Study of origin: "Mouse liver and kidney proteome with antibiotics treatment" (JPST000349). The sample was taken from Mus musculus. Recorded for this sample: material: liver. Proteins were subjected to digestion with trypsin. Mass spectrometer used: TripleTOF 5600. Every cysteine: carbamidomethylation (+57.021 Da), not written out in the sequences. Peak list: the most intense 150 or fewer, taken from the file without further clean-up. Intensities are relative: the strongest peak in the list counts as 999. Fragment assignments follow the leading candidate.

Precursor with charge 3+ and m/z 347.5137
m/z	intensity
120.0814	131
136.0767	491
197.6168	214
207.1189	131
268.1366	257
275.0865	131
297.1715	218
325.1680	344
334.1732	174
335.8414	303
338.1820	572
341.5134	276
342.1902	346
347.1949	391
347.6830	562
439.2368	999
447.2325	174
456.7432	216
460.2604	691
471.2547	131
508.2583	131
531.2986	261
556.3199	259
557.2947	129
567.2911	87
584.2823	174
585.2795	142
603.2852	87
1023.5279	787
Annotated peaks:
338.1820 → y2 +YR
456.7432 → y7²⁺
342.1902 → b3 +QRG
439.2368 → b4 +P
268.1366 → b2-NH3
325.1680 → b3-NH3
584.2823 → b5-H2O
341.5134 → parent-H2O³⁺
136.0767 → imm Y
Match: QRGPYTYR
Confidence: 0.98
Other contenders: -
Modifications: none; Chemical formula: C46H69N15O13; Calculated mass: 1039.5199 Da; Precursor mass error: -0.6 ppm; Share of listed intensity explained: 42%; Bond coverage: 4 of 7; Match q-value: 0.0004; Source protein: Platelet glycoprotein 4 (Cd36, Q08857); Residues: 87-94; Taxon: Mus musculus; Neutral mass: 1039.519 Da